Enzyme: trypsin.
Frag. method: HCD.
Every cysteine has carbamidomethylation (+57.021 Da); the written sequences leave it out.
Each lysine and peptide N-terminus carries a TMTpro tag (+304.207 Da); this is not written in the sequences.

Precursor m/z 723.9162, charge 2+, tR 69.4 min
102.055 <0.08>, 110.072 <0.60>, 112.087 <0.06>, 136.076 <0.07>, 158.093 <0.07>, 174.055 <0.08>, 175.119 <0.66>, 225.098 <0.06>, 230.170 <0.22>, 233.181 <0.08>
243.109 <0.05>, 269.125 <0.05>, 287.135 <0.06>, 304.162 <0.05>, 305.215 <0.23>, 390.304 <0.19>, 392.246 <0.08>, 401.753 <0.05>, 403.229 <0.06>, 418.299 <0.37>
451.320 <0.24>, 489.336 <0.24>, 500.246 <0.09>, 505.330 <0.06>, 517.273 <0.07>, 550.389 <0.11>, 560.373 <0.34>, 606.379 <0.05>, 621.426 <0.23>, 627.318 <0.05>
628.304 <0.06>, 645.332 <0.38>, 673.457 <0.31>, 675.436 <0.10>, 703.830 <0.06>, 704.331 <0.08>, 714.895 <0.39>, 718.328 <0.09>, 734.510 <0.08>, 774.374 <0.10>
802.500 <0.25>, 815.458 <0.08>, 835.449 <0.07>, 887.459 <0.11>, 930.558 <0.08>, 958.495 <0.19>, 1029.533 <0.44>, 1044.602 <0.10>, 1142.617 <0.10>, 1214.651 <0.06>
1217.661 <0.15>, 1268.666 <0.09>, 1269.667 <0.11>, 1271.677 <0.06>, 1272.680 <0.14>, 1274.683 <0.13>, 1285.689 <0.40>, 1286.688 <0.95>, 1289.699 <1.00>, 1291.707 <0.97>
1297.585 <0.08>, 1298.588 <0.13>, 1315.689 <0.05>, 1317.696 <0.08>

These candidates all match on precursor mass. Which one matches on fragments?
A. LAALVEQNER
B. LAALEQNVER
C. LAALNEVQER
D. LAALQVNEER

Candidate B.

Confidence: confident
Assigned peaks:
102.055: imm E
112.087: imm R-NH3
158.093: y1-NH3
175.119: y1
287.135: y2-NH3
304.162: y2
305.215: whole tag
390.304: a1
403.229: y3
418.299: b1
489.336: b2
500.246: y4-NH3
517.273: y4
560.373: b3
627.318: y5-H2O
628.304: y5-NH3
645.332: y5
673.457: b4
774.374: y6
802.500: b5
887.459: y7
930.558: b6
958.495: y8
1029.533: y9
1044.602: b7